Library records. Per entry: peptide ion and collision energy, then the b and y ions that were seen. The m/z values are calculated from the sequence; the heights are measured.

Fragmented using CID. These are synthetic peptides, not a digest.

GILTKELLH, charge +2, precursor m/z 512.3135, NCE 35
mz[156.077] = 24 "y1"
mz[171.113] = 8 "b2"
mz[269.161] = 8 "y2"
mz[284.197] = 8 "b3"
mz[320.195] = 3 "y5^2+"
mz[370.719] = 10 "y6^2+"
mz[382.245] = 6 "y3"
mz[385.245] = 10 "b4"
mz[427.261] = 100 "y7^2+"
mz[483.803] = 11 "y8^2+"
mz[639.382] = 27 "y5"
mz[642.382] = 5 "b6"
mz[740.430] = 48 "y6"
mz[755.466] = 10 "b7"
mz[853.514] = 25 "y7"
mz[868.550] = 45 "b8"

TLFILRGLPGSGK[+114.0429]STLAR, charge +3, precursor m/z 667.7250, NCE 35
mz[215.139] = 3 "b2"
mz[246.156] = 1 "y2"
mz[359.240] = 2 "y3"
mz[362.207] = 3 "b3"
mz[395.233] = 2 "y6^2+"
mz[401.253] = 1 "b7^2+"
mz[423.743] = 3 "y7^2+"
mz[457.795] = 3 "b8^2+"
mz[460.288] = 4 "y4"
mz[467.259] = 2 "y8^2+"
mz[475.292] = 2 "b4"
mz[495.770] = 2 "y9^2+"
mz[544.296] = 51 "y10^2+"
mz[547.320] = 14 "y5"
mz[578.348] = 2 "b11^2+"
mz[588.376] = 2 "b5"
mz[600.838] = 4 "y11^2+"
mz[606.859] = 13 "b12^2+"
mz[629.349] = 14 "y12^2+"
mz[707.400] = 7 "y13^2+"
mz[727.928] = 6 "b13^2+"
mz[744.477] = 4 "b6"
mz[763.942] = 10 "y14^2+"
mz[771.444] = 3 "b14^2+"
mz[789.458] = 4 "y6"
mz[801.498] = 4 "b7"
mz[820.484] = 19 "y15^2+"
mz[821.967] = 3 "b15^2+"
mz[846.479] = 5 "y7"
mz[878.509] = 4 "b16^2+"
mz[894.018] = 100 "y16^2+"
mz[914.028] = 2 "b17^2+"
mz[914.582] = 35 "b8"
mz[933.511] = 2 "y8"
mz[950.560] = 2 "y17^2+"
mz[990.533] = 2 "y9"
mz[1068.656] = 2 "b10"
mz[1087.585] = 8 "y10"
mz[1155.688] = 1 "b11"

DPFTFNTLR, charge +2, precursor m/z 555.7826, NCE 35
mz[175.119] = 4 "y1"
mz[213.087] = 8 "b2"
mz[288.203] = 6 "y2"
mz[325.685] = 2 "y5^2+"
mz[360.155] = 30 "b3"
mz[389.251] = 11 "y3"
mz[449.743] = 52 "y7^2+"
mz[461.203] = 39 "b4"
mz[498.269] = 40 "y8^2+"
mz[503.294] = 35 "y4"
mz[608.271] = 5 "b5"
mz[650.362] = 100 "y5"
mz[722.314] = 6 "b6"
mz[751.410] = 86 "y6"
mz[823.362] = 10 "b7"
mz[898.478] = 38 "y7"
mz[936.446] = 11 "b8"

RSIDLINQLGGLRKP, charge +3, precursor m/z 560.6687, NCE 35
mz[244.140] = 2 "b2"
mz[285.690] = 2 "y5^2+"
mz[293.171] = 1 "b5^2+"
mz[314.200] = 8 "y6^2+"
mz[349.713] = 7 "b6^2+"
mz[357.224] = 2 "b3"
mz[370.742] = 7 "y7^2+"
mz[400.267] = 4 "y3"
mz[406.735] = 7 "b7^2+"
mz[434.772] = 2 "y8^2+"
mz[470.764] = 25 "b8^2+"
mz[472.251] = 19 "b4"
mz[491.793] = 15 "y9^2+"
mz[513.351] = 8 "y4"
mz[527.306] = 8 "b9^2+"
mz[548.335] = 2 "y10^2+"
mz[570.372] = 11 "y5"
mz[584.328] = 1 "b11^2+"
mz[585.336] = 40 "b5"
mz[604.877] = 14 "y11^2+"
mz[627.394] = 100 "y6"
mz[698.420] = 50 "b6"
mz[718.920] = 11 "b13^2+"
mz[740.478] = 26 "y7"
mz[762.449] = 3 "y14^2+"
mz[782.968] = 52 "b14^2+"
mz[812.462] = 14 "b7"
mz[868.536] = 5 "y8"
mz[940.521] = 24 "b8"
mz[982.579] = 4 "y9"
mz[1053.605] = 3 "b9"

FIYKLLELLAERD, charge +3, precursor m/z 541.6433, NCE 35
mz[245.616] = 1 "y4^2+"
mz[261.160] = 9 "b2"
mz[290.146] = 2 "y2"
mz[302.158] = 14 "y5^2+"
mz[358.701] = 10 "y6^2+"
mz[419.188] = 28 "y3"
mz[423.222] = 3 "y7^2+"
mz[424.223] = 3 "b3"
mz[454.268] = 13 "b7^2+"
mz[479.764] = 3 "y8^2+"
mz[490.226] = 100 "y4"
mz[510.810] = 54 "b8^2+"
mz[552.318] = 3 "b4"
mz[567.352] = 56 "b9^2+"
mz[600.353] = 2 "y10^2+"
mz[603.310] = 45 "y5"
mz[665.402] = 3 "b5"
mz[681.885] = 86 "y11^2+"
mz[716.394] = 5 "y6"
mz[738.427] = 2 "y12^2+"
mz[745.443] = 17 "b12^2+"
mz[778.486] = 4 "b6"
mz[845.436] = 2 "y7"
mz[907.529] = 15 "b7"
mz[1020.613] = 27 "b8"

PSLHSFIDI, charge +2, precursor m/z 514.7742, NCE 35
mz[247.129] = 13 "y2"
mz[335.171] = 3 "b6^2+"
mz[360.213] = 3 "y3"
mz[366.190] = 2 "y6^2+"
mz[391.713] = 6 "b7^2+"
mz[435.235] = 12 "b4"
mz[449.227] = 100 "b8^2+"
mz[466.248] = 1 "y8^2+"
mz[507.281] = 2 "y4"
mz[594.313] = 3 "y5"
mz[669.336] = 8 "b6"
mz[731.372] = 1 "y6"
mz[782.420] = 23 "b7"
mz[897.446] = 14 "b8"

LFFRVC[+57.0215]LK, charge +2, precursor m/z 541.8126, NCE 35
mz[260.197] = 15 "y2"
mz[261.160] = 18 "b2"
mz[282.668] = 1 "b4^2+"
mz[338.202] = 1 "y5^2+"
mz[411.736] = 23 "y6^2+"
mz[412.218] = 18 "b6^2+"
mz[420.228] = 17 "y3"
mz[468.760] = 4 "b7^2+"
mz[485.271] = 46 "y7^2+"
mz[519.296] = 18 "y4"
mz[564.329] = 23 "b4"
mz[663.398] = 17 "b5"
mz[675.397] = 15 "y5"
mz[822.465] = 100 "y6"
mz[823.428] = 98 "b6"
mz[936.512] = 86 "b7"
mz[969.534] = 17 "y7"

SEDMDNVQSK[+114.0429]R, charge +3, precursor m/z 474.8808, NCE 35
mz[175.119] = 4 "y1"
mz[217.082] = 22 "b2"
mz[252.648] = 1 "y3^2+"
mz[316.677] = 5 "y4^2+"
mz[332.109] = 11 "b3"
mz[366.212] = 7 "y5^2+"
mz[417.257] = 7 "y2"
mz[423.233] = 11 "y6^2+"
mz[463.149] = 57 "b4"
mz[480.746] = 3 "y7^2+"
mz[504.289] = 25 "y3"
mz[546.267] = 22 "y8^2+"
mz[578.176] = 4 "b5"
mz[603.780] = 100 "y9^2+"
mz[624.762] = 2 "b10^2+"
mz[632.347] = 24 "y4"
mz[668.302] = 6 "y10^2+"
mz[692.219] = 14 "b6"
mz[731.416] = 1 "y5"
mz[791.288] = 3 "b7"

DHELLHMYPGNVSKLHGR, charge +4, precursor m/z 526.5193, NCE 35
mz[175.119] = 3 "y1"
mz[185.103] = 2 "y3^2+"
mz[232.140] = 5 "y2"
mz[233.142] = 1 "y6^3+"
mz[241.645] = 5 "y4^2+"
mz[253.093] = 13 "b2"
mz[305.693] = 3 "y5^2+"
mz[323.186] = 1 "y9^3+"
mz[349.209] = 5 "y6^2+"
mz[355.537] = 14 "y10^3+"
mz[369.199] = 22 "y3"
mz[373.185] = 46 "b6^2+"
mz[382.136] = 5 "b3"
mz[398.743] = 3 "y7^2+"
mz[409.891] = 3 "y11^3+"
mz[438.705] = 28 "b7^2+"
mz[453.571] = 3 "y12^3+"
mz[455.764] = 8 "y8^2+"
mz[469.556] = 3 "b12^3+"
mz[482.283] = 31 "y4"
mz[484.275] = 15 "y9^2+"
mz[495.220] = 9 "b4"
mz[498.566] = 78 "b13^3+"
mz[499.258] = 25 "y13^3+"
mz[532.802] = 100 "y10^2+"
mz[536.952] = 7 "y14^3+"
mz[541.265] = 2 "b14^3+"
mz[568.763] = 3 "b9^2+"
mz[574.647] = 15 "y15^3+"
mz[578.959] = 4 "b15^3+"
mz[597.274] = 6 "b10^2+"
mz[608.304] = 17 "b5"
mz[610.378] = 17 "y5"
mz[614.333] = 30 "y11^2+"
mz[617.661] = 54 "y16^3+"
mz[624.646] = 3 "b16^3+"
mz[643.653] = 4 "b17^3+"
mz[654.296] = 14 "b11^2+"
mz[663.348] = 2 "y17^3+"
mz[679.854] = 33 "y12^2+"
mz[697.410] = 21 "y6"
mz[703.830] = 12 "b12^2+"
mz[745.363] = 12 "b6"
mz[747.346] = 8 "b13^2+"
mz[748.383] = 7 "y13^2+"
mz[796.479] = 3 "y7"
mz[804.925] = 1 "y14^2+"
mz[811.393] = 2 "b14^2+"
mz[876.403] = 4 "b7"
mz[967.543] = 1 "y9"
mz[1039.467] = 6 "b8"
mz[1064.596] = 2 "y10"

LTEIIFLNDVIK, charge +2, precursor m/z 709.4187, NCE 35
mz[215.139] = 3 "b2"
mz[260.197] = 4 "y2"
mz[344.182] = 15 "b3"
mz[359.265] = 3 "y3"
mz[457.266] = 28 "b4"
mz[474.292] = 11 "y4"
mz[481.289] = 1 "y8^2+"
mz[570.350] = 25 "b5"
mz[588.335] = 40 "y5"
mz[602.353] = 4 "y10^2+"
mz[652.877] = 3 "y11^2+"
mz[701.419] = 37 "y6"
mz[717.418] = 5 "b6"
mz[830.502] = 12 "b7"
mz[848.488] = 100 "y7"
mz[944.545] = 4 "b8"
mz[961.572] = 56 "y8"
mz[1059.572] = 2 "b9"
mz[1074.656] = 12 "y9"
mz[1158.641] = 6 "b10"
mz[1203.698] = 9 "y10"
mz[1271.725] = 6 "b11"

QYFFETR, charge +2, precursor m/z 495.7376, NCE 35
mz[175.119] = 7 "y1"
mz[276.167] = 75 "y2"
mz[292.129] = 12 "b2"
mz[350.177] = 43 "y5^2+"
mz[405.209] = 100 "y3"
mz[439.198] = 6 "b3"
mz[552.278] = 76 "y4"
mz[586.266] = 1 "b4"
mz[699.346] = 45 "y5"
mz[715.309] = 7 "b5"
mz[862.409] = 1 "y6"

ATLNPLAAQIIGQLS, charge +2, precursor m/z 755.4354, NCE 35
mz[219.134] = 4 "y2"
mz[347.193] = 2 "y3"
mz[400.219] = 28 "b4"
mz[404.214] = 20 "y4"
mz[497.272] = 7 "b5"
mz[517.298] = 33 "y5"
mz[610.356] = 37 "b6"
mz[630.382] = 39 "y6"
mz[681.393] = 74 "b7"
mz[829.478] = 100 "y8"
mz[880.489] = 33 "b9"
mz[900.515] = 37 "y9"
mz[993.573] = 46 "b10"
mz[1106.657] = 69 "b11"
mz[1110.652] = 54 "y11"
mz[1163.678] = 6 "b12"
mz[1224.695] = 11 "y12"
mz[1291.737] = 44 "b13"

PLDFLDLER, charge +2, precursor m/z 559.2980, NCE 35
mz[175.119] = 3 "y1"
mz[211.144] = 15 "b2"
mz[304.162] = 3 "y2"
mz[326.171] = 28 "b3"
mz[417.246] = 20 "y3"
mz[473.239] = 17 "b4"
mz[510.772] = 3 "y8^2+"
mz[532.273] = 35 "y4"
mz[586.324] = 8 "b5"
mz[645.357] = 29 "y5"
mz[701.350] = 13 "b6"
mz[792.425] = 32 "y6"
mz[814.435] = 2 "b7"
mz[907.452] = 100 "y7"
mz[943.477] = 2 "b8"
mz[1020.536] = 14 "y8"